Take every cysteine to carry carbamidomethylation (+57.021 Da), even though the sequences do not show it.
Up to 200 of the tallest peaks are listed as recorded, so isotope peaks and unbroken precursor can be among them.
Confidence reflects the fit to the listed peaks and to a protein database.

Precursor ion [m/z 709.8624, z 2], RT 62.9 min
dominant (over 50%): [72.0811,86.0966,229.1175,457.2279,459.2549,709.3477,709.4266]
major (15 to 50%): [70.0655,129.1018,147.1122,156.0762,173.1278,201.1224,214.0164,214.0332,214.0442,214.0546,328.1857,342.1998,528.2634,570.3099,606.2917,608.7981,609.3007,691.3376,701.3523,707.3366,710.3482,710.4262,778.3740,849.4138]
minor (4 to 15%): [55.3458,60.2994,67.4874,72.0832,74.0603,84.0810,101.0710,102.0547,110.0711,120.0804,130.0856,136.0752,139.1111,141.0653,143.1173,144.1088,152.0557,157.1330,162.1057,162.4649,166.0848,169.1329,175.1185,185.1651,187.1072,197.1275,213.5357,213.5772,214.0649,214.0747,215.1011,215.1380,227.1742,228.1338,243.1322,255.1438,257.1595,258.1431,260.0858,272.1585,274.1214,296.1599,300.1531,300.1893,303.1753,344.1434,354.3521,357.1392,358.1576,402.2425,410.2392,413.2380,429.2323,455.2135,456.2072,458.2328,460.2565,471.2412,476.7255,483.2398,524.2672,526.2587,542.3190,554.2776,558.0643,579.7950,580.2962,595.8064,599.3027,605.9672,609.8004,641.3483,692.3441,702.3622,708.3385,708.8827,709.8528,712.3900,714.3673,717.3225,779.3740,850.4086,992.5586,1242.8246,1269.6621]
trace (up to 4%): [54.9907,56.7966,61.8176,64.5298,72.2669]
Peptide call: LDVELAATM(ox)PSQK 0.99
Molecular formula: C60H103N15O22S
Theoretical neutral mass: 1417.7123 Da
Bonds covered: 9 of 12
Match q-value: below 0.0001
Protein match: 53 kDa brg1-associated factor b (CNAG_04048, J9VHA2)
Location: 412-424
Observed mass: 1417.710 Da
Order taken from the database: L1-D2, P10-Q12
Assigned peaks:
mz,ion
147.1122,y1+
459.2549,y4+
606.2917,y5+
707.3366,y6+
778.3740,y7+
849.4138,y8+
595.8064,y11++
229.1175,b2+
328.1857,b3+
457.2279,b4+
570.3099,b5+
641.3483,b6+
712.3900,b7+
129.1018,y1-H2O+
130.0856,y1-NH3+
257.1595,y2-H2O+
258.1431,y2-NH3+
201.1224,a2+
300.1893,a3+
429.2323,a4+
542.3190,a5+
701.3523,p-NH3++
187.1072,int DV-CO
215.1011,int DV
215.1380,int EL-CO
243.1322,int EL
342.1998,int VEL
344.1434,int DVE
413.2380,int VELA
70.0655,immonium P
72.0811,immonium V
74.0603,immonium T
84.0810,immonium K-NH3
86.0966,immonium L/I
101.0710,immonium Q
102.0547,immonium E
458.2328,b4+ isotope
460.2565,y4+ isotope
708.3385,y6+ isotope
779.3740,y7+ isotope

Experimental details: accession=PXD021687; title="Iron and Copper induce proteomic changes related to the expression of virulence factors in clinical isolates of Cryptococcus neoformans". Taxonomy: Cryptococcus neoformans VNI. Recorded for this sample: strain: clinical isolate 2807 (VNI); material: cytoplasmic protein extract of yeast cells; medium: minimal medium. Protein digestion was performed with trypsin. Instrument for these spectra: Q Exactive HF.